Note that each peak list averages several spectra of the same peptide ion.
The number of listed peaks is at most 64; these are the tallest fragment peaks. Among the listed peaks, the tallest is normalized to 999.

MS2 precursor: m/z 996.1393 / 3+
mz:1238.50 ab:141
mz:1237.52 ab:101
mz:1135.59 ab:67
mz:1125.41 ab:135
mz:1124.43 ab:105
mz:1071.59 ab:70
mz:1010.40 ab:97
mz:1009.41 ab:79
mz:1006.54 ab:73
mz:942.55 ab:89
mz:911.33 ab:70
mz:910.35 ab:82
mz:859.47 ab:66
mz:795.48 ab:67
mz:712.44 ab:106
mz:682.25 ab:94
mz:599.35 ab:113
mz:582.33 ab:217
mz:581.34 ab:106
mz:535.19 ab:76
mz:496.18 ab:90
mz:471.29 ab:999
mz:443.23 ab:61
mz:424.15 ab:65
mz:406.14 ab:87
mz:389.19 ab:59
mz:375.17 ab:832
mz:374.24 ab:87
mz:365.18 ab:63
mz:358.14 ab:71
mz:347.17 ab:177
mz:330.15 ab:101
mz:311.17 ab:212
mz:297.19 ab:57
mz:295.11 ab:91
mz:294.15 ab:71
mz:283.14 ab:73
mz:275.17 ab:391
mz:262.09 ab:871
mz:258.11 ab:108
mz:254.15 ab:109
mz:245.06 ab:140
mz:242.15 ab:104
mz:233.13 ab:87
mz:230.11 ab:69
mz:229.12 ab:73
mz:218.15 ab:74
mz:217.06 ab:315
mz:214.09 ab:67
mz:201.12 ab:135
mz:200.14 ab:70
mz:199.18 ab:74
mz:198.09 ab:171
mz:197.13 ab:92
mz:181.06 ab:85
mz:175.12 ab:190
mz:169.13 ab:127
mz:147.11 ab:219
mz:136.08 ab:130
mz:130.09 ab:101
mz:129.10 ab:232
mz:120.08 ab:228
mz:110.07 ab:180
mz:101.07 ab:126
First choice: M[+15.9949]NIINGGEHADNNVDIQEFM[+15.9949]IQPVGAK
Match confidence: 90%
Molecular formula: C126H200N36O44S2 | Theoretical neutral mass: 2985.3961 Da | Intensity explained: 74% | Protein match: Enolase (eno, P0A6P9) | Location: 151-177 | Protein's organism: Escherichia coli | Order not fixed by the main ion series: M1-N2, I4-Q17
Peaks accounted for: imm. Q (101.07), imm. H (110.07), imm. F (120.08), y1-H2O (129.10), y1-NH3 (130.09), y1 (147.11), internal PV-CO (169.13), internal PV (197.13), b2-CH4SO (198.09), y2-H2O (200.14), y2-NH3 (201.12), y2 (218.15), internal DI (229.12), internal QE-CO (230.11), internal IQ (242.15), b2-NH3 (245.06), internal PVG (254.15), internal QE (258.11), b2 (262.09), y3 (275.17), internal FM[+15.9949] (295.11), b3-CH4SO (311.17), a3 (347.17), b3-NH3 (358.14), y4 (374.24), b3 (375.17), internal M[+15.9949]IQ (389.19), internal EFM[+15.9949]-H2O (406.14), internal EFM[+15.9949] (424.15), y5 (471.29), y6-NH3 (582.33), y6 (599.35), y7 (712.44), y8-CH4SO (795.48), y8 (859.47), y9-CH4SO (942.55), y9 (1006.54), y10-CH4SO (1071.59), y10 (1135.59)

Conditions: Source species: Escherichia coli. The data were collected using HCD fragmentation.